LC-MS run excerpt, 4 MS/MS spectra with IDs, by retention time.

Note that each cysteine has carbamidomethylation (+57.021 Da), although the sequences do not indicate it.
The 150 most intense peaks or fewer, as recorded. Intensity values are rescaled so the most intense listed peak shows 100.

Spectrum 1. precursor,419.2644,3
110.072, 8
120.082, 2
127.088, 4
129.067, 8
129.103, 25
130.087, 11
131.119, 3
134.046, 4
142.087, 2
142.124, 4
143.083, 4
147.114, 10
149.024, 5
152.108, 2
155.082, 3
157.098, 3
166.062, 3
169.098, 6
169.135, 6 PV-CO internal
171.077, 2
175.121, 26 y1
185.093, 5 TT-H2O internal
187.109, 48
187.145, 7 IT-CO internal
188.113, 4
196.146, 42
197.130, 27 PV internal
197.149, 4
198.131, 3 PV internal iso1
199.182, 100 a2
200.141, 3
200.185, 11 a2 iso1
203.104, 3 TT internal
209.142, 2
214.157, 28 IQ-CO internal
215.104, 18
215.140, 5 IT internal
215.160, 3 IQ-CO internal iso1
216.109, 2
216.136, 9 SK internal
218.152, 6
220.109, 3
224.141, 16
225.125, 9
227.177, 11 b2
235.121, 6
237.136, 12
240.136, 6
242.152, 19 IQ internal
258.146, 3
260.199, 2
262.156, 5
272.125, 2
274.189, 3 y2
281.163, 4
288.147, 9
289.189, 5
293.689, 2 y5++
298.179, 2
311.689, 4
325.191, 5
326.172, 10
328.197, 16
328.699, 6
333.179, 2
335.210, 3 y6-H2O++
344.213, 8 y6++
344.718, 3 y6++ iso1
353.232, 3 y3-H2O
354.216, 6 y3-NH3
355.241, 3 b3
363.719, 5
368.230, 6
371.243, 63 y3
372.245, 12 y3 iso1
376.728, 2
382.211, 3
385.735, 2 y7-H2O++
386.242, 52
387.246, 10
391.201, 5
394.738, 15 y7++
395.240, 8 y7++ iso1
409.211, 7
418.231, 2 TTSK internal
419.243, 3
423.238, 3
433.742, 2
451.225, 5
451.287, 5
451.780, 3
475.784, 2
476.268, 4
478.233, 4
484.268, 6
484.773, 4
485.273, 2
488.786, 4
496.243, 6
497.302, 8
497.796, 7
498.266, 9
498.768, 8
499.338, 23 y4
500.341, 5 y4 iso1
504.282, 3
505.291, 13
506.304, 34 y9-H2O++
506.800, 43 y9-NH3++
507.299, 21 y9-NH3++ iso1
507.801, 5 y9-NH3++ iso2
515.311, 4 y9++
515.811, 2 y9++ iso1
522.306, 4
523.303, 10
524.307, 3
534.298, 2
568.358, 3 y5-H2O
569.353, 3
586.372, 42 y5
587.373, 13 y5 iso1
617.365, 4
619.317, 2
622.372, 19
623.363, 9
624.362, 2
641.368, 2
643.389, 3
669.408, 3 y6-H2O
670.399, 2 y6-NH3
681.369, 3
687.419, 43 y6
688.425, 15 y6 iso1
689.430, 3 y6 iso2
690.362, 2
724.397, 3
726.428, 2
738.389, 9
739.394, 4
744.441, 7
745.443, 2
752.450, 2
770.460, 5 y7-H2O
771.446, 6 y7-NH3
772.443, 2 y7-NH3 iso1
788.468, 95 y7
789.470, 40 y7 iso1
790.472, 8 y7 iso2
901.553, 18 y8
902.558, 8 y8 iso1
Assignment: LIQITTSKPVR (prob. 0.99)
Neutral mass: 1254.771 Da
Order taken from the database: none

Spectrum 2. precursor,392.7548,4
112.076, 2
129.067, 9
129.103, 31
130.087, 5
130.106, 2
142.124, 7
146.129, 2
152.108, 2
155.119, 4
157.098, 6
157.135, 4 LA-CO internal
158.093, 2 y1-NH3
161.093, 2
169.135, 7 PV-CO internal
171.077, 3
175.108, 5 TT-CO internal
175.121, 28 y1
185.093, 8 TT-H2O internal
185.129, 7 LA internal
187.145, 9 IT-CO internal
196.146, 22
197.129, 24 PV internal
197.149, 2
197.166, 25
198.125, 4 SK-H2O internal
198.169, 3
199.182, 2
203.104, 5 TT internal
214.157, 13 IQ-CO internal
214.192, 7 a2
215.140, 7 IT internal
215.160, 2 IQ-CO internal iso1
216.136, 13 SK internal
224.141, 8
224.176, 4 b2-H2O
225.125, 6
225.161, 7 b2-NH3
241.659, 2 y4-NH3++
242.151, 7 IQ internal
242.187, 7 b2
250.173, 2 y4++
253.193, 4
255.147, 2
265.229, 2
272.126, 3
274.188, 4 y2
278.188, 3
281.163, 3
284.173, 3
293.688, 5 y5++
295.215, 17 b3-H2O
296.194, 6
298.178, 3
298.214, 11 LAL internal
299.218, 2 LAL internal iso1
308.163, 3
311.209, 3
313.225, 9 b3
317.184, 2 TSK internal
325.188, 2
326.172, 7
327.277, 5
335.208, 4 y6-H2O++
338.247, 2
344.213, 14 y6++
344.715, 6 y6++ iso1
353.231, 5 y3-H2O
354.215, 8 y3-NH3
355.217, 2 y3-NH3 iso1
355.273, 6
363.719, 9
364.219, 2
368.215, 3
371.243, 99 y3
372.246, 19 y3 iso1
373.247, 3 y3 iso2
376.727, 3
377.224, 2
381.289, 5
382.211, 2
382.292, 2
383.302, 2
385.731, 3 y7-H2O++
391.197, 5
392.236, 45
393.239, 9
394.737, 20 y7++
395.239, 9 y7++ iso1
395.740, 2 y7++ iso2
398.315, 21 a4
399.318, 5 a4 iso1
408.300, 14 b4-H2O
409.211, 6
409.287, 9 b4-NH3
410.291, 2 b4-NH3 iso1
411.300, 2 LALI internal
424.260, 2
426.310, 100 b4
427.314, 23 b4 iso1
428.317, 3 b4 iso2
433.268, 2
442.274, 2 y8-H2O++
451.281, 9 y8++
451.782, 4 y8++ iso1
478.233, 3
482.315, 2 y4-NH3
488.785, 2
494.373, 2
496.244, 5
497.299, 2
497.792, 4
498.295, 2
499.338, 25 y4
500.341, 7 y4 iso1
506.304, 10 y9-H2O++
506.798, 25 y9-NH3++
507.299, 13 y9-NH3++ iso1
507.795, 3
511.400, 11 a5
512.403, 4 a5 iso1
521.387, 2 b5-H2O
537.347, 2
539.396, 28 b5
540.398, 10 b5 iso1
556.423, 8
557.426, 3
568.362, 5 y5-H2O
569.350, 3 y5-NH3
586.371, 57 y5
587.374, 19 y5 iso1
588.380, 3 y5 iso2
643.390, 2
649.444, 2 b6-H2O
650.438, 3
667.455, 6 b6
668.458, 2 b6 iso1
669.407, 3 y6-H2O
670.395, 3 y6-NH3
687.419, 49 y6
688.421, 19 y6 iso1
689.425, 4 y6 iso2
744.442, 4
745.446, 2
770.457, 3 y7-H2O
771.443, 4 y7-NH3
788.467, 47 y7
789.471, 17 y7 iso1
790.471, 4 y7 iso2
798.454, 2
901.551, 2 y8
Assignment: KLALIQITTSKPVR (prob. 0.99)
Neutral mass: 1566.990 Da
Order taken from the database: K1-L2

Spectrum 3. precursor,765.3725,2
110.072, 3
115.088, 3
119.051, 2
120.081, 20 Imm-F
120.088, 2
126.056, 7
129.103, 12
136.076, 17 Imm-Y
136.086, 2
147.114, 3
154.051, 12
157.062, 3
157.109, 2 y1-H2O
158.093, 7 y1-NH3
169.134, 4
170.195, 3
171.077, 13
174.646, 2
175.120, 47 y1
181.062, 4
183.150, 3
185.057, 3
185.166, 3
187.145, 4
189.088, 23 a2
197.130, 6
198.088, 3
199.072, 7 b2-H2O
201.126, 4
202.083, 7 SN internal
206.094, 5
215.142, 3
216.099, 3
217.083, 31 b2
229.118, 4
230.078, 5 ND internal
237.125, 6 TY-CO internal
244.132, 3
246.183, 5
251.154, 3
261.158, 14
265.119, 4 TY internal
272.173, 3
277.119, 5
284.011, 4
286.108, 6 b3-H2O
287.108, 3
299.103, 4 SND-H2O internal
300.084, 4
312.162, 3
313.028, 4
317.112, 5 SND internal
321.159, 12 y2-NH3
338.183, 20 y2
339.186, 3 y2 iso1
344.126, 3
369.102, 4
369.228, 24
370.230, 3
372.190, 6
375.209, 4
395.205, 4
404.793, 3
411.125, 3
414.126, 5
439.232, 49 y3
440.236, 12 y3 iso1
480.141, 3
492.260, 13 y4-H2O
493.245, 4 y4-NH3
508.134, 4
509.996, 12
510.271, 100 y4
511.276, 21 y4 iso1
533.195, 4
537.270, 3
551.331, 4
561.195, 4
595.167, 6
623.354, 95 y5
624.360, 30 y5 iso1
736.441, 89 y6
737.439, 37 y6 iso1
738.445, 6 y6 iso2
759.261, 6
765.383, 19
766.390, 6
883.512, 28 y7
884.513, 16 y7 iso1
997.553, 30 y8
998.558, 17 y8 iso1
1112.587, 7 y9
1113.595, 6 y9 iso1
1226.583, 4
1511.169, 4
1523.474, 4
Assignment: SESNDNFLLATYR (prob. 0.99)
Neutral mass: 1528.730 Da
Order taken from the database: S1-E2, S3-N4

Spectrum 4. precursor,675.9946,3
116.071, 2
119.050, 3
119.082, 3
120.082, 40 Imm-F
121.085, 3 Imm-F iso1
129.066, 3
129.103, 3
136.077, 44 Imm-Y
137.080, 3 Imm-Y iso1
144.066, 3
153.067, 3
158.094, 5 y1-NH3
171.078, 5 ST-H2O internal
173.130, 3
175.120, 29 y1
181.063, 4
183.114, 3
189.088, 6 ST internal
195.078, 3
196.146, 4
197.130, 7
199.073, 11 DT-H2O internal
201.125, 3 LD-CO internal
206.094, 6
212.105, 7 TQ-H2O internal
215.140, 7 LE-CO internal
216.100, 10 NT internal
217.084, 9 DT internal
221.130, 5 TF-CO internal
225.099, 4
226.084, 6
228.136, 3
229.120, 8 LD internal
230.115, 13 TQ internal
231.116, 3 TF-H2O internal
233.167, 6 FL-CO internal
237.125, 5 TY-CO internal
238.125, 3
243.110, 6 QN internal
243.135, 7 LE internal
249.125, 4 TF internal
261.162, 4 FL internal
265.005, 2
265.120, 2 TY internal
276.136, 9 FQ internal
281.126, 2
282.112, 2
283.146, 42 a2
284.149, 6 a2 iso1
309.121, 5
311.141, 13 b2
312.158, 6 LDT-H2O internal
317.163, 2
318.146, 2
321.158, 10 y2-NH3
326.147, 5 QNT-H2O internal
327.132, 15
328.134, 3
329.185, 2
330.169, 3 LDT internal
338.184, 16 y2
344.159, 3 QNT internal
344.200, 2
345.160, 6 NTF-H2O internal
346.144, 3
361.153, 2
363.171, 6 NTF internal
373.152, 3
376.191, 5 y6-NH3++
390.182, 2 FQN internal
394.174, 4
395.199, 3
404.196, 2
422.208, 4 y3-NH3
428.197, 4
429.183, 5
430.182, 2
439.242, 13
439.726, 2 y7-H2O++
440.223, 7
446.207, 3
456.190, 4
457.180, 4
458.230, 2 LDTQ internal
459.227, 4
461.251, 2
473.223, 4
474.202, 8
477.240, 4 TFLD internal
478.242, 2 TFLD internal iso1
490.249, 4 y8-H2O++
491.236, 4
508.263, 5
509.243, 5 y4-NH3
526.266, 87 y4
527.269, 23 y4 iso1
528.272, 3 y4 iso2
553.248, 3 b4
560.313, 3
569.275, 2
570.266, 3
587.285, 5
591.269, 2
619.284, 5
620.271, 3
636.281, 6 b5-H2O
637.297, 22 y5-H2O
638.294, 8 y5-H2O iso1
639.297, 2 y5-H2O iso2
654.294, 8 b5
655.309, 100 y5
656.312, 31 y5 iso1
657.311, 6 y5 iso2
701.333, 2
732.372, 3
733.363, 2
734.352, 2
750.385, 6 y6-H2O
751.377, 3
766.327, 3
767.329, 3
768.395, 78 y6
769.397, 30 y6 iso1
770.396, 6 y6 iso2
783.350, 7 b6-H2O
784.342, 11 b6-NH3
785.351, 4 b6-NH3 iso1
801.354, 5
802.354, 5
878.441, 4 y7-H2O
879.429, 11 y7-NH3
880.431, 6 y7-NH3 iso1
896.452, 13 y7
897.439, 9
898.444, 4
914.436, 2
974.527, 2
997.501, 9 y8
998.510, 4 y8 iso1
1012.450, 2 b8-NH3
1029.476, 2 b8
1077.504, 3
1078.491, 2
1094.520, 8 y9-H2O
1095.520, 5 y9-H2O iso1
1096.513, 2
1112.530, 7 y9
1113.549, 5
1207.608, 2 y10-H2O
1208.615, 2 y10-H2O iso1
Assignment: YFQNTFLDTQLESTYR (prob. 0.99)
Neutral mass: 2024.962 Da
Order taken from the database: Y1-F2, Q3-N4, F6-L7, S13-T14

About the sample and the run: Source species: Homo sapiens. Fragmentation was done with HCD.